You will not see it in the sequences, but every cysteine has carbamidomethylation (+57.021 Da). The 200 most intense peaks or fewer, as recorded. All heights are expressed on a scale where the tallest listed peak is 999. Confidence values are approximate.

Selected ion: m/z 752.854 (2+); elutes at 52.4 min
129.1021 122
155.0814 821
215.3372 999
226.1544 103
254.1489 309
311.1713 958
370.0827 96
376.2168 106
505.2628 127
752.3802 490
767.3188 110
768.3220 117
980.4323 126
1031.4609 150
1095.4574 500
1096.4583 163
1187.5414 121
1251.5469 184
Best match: [Delta:H(2)C(2)]-AGVGVDNVDM[Oxidation]EAASK
Confidence: 90%
Calculated monoisotopic mass: 1503.6875 Da; Share of listed intensity explained: 70%; Bonds covered: 8 of 14; Precursor neutral mass: 1503.693 Da; Order not fixed by the main ion series: A1-G2, N7-V8, D9-M10, A12-K15
Peak annotations: 376.2168: y4, 505.2628: y5, 767.3188: y7, 980.4323: y9, 1095.4574: y10, 1251.5469: y12, 155.0814: b2, 254.1489: b3, 311.1713: b4, 129.1021: y1-H2O, 1031.4609: y10-CH4SO, 1187.5414: y12-CH4SO, 226.1544: a3, 1096.4583: y10 isotope

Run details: Organism: Nautilia sp. PV-1. Peptides were produced with trypsin as the protease. Mass spectrometer used: Q Exactive HF.